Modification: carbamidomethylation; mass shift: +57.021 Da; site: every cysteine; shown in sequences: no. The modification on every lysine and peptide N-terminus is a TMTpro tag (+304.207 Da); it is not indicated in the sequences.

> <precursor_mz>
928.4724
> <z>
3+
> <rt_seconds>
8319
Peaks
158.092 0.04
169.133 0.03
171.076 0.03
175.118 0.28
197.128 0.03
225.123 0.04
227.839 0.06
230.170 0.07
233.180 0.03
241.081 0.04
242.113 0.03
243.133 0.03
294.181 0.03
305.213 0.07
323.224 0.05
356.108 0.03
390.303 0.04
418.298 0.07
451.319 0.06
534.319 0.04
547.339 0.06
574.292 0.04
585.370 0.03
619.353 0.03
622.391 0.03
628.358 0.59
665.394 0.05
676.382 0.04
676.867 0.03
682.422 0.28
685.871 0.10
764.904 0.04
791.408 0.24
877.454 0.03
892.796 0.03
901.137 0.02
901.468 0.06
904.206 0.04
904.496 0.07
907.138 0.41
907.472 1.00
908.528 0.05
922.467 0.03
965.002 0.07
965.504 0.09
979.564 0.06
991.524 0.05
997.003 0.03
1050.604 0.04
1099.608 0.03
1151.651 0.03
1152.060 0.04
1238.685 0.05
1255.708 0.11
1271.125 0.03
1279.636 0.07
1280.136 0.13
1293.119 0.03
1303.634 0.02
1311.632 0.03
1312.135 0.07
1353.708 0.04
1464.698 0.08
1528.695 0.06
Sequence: LEEDISSSM(ox)TN(deam)STAASRPPVTLR 0.99
Modified residues: oxidation on M9 and deamidation on N11 | Chemical formula: C109[13C]7H196N30[15N]2O44S | Error: -0.9 ppm | Measured neutral mass: 2782.395 Da | Order not shown by the fragments: S7-T10, S12-T13, A14-R17, P19-L22
Explained peaks: 158.092 y1-17; 169.133 internal-PV-28; 175.118 y1; 197.128 internal-PV; 294.181 internal-PPV; 305.213 intact tag; 390.303 a1; 418.298 b1; 534.319 y10^2; 547.339 b2; 585.370 y5; 619.353 y12-18^2; 628.358 y12^2; 665.394 y6-17; 676.382 b3; 676.867 y13-18^2; 682.422 y6; 685.871 y13^2; 791.408 b4; 904.496 b5; 907.138 parent-64^3; 907.472 parent-64^3 isotope; 908.528 y8-17; 922.467 parent-18^3; 965.002 y19-64^2; 965.504 y19-64^2 isotope; 979.564 y9-17; 991.524 b6; 997.003 y19^2; 1050.604 y10-17; 1151.651 y11-17; 1238.685 y12-17; 1255.708 y12; 1353.708 y13-17; 1464.698 b11-64; 1528.695 b11

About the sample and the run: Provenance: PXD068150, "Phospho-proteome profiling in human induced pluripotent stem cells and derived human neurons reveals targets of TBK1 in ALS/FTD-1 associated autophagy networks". Organism(s): Homo sapiens. Recorded for this sample: method: TMTpro 18-plex, Orbitrap HCD MS2. The digesting enzyme was trypsin. The fragmentation method was HCD.